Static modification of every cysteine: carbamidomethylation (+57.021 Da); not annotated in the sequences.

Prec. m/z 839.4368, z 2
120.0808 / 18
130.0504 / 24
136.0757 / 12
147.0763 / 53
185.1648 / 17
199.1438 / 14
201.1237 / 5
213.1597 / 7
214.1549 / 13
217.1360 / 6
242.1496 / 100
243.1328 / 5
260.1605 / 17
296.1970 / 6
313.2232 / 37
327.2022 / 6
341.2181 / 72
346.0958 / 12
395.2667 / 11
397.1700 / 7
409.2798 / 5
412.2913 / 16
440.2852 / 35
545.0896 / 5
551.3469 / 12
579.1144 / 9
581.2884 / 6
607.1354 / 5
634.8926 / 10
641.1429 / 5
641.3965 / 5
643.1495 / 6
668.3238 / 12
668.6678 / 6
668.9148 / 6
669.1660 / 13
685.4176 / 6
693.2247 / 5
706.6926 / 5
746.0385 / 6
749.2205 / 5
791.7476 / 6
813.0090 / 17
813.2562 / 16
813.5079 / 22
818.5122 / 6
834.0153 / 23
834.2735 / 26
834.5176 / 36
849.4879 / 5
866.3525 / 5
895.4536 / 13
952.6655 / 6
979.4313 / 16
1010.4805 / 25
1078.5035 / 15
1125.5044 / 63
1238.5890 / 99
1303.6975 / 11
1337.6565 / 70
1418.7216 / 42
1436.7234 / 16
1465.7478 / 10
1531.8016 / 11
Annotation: {"b3": 242.1496, "y11": 1238.5890, "b4": 341.2181, "y12": 1337.6565, "y10": 1125.5044, "y1": 147.0763, "b14": 1418.7216, "a4": 313.2232, "b5": 440.2852, "y9": 1010.4805, "y1-NH3": 130.0504, "y2": 260.1605, "IV-CO internal": 185.1648, "y13": 1436.7234, "a5": 412.2913, "VV internal": 199.1438, "y8": 895.4536, "a3": 214.1549, "y6": 668.3238, "b15": 1531.8016, "IV internal": 213.1597, "y3": 397.1700, "y5": 581.2884, "LS internal": 201.1237, "y2-NH3": 243.1328}
Peptide: AGIVVLDDNLSALDLQ with a sodium ion in place of a proton (+21.982 Da); the site is not settled, probable

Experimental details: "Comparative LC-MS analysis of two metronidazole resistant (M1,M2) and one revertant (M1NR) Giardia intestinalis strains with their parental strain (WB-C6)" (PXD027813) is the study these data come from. Sample origin: Giardia lamblia ATCC 50803. The protease used was trypsin. Mass spectrometer: Q Exactive Plus. Fragmentation method: HCD.